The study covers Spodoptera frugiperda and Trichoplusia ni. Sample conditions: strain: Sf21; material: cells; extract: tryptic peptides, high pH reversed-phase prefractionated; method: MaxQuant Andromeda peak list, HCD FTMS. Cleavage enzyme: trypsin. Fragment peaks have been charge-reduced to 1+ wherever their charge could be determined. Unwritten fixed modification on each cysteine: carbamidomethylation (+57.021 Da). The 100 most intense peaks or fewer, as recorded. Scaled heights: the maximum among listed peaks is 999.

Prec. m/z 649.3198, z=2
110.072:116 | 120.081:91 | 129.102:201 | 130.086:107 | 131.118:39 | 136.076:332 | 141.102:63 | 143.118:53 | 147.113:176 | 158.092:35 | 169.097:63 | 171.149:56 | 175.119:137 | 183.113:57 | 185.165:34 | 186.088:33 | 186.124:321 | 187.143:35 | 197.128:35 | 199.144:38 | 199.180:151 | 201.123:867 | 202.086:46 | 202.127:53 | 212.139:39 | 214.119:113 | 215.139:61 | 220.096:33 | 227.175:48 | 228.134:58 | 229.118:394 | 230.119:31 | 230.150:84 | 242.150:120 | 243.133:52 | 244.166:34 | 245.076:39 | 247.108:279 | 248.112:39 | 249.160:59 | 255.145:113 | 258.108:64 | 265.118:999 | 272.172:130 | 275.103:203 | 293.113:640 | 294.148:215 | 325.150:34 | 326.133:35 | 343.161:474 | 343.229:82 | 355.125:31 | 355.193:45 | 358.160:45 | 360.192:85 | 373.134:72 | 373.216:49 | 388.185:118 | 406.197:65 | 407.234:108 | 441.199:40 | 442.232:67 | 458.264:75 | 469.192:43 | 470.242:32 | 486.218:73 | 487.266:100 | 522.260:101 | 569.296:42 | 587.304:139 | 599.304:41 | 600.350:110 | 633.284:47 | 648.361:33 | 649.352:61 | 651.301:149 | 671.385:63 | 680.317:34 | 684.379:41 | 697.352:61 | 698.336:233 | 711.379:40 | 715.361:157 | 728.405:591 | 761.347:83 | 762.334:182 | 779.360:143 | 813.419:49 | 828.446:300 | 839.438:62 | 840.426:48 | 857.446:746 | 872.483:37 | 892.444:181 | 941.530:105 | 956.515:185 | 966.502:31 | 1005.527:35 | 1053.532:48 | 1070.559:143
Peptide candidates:
#1 EYIIQEDLM[Oxidation]K (0.99)
PTMs: oxidation on M9
Chemical formula: C57H92N12O20S
Mass error: -1.6 ppm
Explained intensity: 39%
Bonds covered: 8 of 9
Residues the ladder does not order: E1-Y2
Fragment ions:
147.11	y(1)
294.15	y(2)
407.23	y(3)
522.26	y(4)
651.30	y(5)
779.36	y(6)
892.44	y(7)
1005.53	y(8)
293.11	b(2)
406.20	b(3)
129.10	y(1)-H2O
130.09	y(1)-NH3
230.15	y(2)-CH4SO
458.26	y(4)-CH4SO
587.30	y(5)-CH4SO
715.36	y(6)-CH4SO
761.35	y(6)-H2O
762.33	y(6)-NH3
828.45	y(7)-CH4SO
941.53	y(8)-CH4SO
275.10	b(2)-H2O
388.19	b(3)-H2O
265.12	a(2)
355.13	internal-QED-H2O
358.16	internal-EDL
373.13	internal-QED
486.22	internal-IQED
136.08	Imm-Y